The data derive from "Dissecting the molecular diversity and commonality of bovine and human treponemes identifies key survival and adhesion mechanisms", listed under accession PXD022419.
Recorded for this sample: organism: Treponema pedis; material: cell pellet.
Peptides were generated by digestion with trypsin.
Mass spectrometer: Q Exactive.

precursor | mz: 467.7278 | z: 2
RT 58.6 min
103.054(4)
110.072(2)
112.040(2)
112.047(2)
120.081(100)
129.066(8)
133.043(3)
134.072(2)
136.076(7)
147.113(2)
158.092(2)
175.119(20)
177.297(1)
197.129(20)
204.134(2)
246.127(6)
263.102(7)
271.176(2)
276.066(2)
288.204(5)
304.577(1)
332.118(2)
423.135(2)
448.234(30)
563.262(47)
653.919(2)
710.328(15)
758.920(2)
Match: [Gln->pyro-Glu]-QIFDC[Carbamidomethyl]IR
P(correct): 99%
PTMs: cyclisation to pyroglutamate on the N-terminus and carbamidomethylation on C5 | Molecular formula: C41H63N11O12S | Calculated mass: 933.4378 Da | Precursor error: +3.4 ppm | Share of listed intensity explained: 86% | Protein: (Fe-S)-binding protein (TPE_1245, S5ZU81)
Marked peaks:
  112.040 b1
  120.081 immonium F
  133.043 immonium C(cam)
  158.092 y1-NH3
  175.119 y1
  197.129 a2
  263.102 int(FD)
  271.176 y2-NH3
  276.066 int(DC[Carbamidomethyl])
  288.204 y2
  423.135 int(FDC[Carbamidomethyl])
  448.234 y3
  563.262 y4
  710.328 y5